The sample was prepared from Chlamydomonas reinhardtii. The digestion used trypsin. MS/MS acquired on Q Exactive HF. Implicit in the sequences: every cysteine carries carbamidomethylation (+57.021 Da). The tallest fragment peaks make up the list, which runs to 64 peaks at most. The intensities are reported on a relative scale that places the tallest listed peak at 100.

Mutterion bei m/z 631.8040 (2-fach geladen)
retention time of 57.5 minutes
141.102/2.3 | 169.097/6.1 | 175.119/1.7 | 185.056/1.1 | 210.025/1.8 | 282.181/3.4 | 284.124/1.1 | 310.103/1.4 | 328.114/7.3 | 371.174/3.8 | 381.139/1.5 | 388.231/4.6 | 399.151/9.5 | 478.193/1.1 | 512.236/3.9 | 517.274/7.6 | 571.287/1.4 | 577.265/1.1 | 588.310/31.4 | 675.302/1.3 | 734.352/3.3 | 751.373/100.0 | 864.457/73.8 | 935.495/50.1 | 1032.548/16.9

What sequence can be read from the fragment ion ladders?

The precursor has m/z 631.8040 and charge 2+, which gives a neutral mass of 1261.593 Da.

Reading from the C-terminal end, the y series starts at water plus a proton (19.018):
y1 175.119: +156.101 = R
y3 388.231: +213.112 = a gap, perhaps G + R, or N + V
y4 517.274: +129.043 = E
y5 588.310: +71.036 = A
y6 751.373: +163.063 = Y
y7 864.457: +113.084 = L/I
y8 935.495: +71.038 = A
y9 1032.548: +97.053 = P
What is left from the last y ion to MH+: 230.05 = possibly D + D

b ions read from the N-terminal end; the starting point is a proton (1.007):
b ion 328.114: +327.107 = an open gap
b ion 399.151: +71.037 = A
b ion 512.236: +113.085 = L/I
b ion 675.302: +163.066 = Y

Together the steps give <gap 230.05>PALYAE<gap 213.112>R, with each open stretch written as its mass. Read L as L or I.

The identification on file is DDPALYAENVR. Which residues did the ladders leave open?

230.05 = DD (calculated 230.054)
213.112 = NV (calculated 213.111)
The whole peptide comes to 1261.594 Da, against 1261.593 measured.

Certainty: very strong, 99%
Fragment ions: y1 = 175.119 | y3 = 388.231 | y4 = 517.274 | y5 = 588.310 | y6 = 751.373 | y7 = 864.457 | y8 = 935.495 | y9 = 1032.548 | b3 = 328.114 | b4 = 399.151 | b5 = 512.236 | b6 = 675.302 | y5-17 = 571.287 | y6-17 = 734.352 | b3-18 = 310.103 | b4-18 = 381.139 | int(PA-28) = 141.102 | int(PA) = 169.097 | int(PAL) = 282.181 | int(DPA) = 284.124 | int(YAEN) = 478.193